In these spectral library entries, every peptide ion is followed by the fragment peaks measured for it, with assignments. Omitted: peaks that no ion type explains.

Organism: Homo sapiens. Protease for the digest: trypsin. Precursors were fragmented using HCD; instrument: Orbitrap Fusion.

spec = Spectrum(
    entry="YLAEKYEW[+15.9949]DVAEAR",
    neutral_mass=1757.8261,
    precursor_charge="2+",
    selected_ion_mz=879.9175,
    Mz=[136.076, 175.119, 185.128, 201.087, 240.134, 246.156, 249.160, 258.145, 277.154, 311.172, 314.172, 329.182, 348.192, 375.196, 446.233, 449.239, 477.233, 492.243, 545.304, 605.322, 633.295, 641.805, 660.334, 706.328, 741.849, 750.382, 768.391, 798.397, 844.393, 862.404, 870.916, 871.417, 897.432, 973.436, 991.447, 1154.511, 1214.549, 1282.603, 1393.645, 1411.651, 1482.687],
    y=[387, 185, 50, 81, 251, 297, 471, 79, 445, 46, 38, 62, 260, 55, 100, 61, 122, 45, 310, 57, 37, 160, 162, 63, 166, 68, 123, 74, 323, 491, 109, 179, 113, 71, 527, 1000, 38, 331, 43, 151, 245],
    assignment=["imm Y", "y1", "internal-LA", "internal-AE", "internal-EK-H2O", "y2", "a2", "internal-EK", "b2", "internal-AEK-H2O", "internal-LAE", "internal-AEK", "b3", "y3", "y4", "a4", "b4", "internal-AEKY", "y5", "b5", "y10-NH3^2", "y10^2", "y6", "y11^2", "y12^2", "b6-H2O", "b6", "y13^2", "y7-H2O", "y7", "p-H2O^2", "p-NH3^2", "b7", "y8-H2O", "y8", "y9", "b9", "y10", "y11-H2O", "y11", "y12"]
)
Probability correct: 90%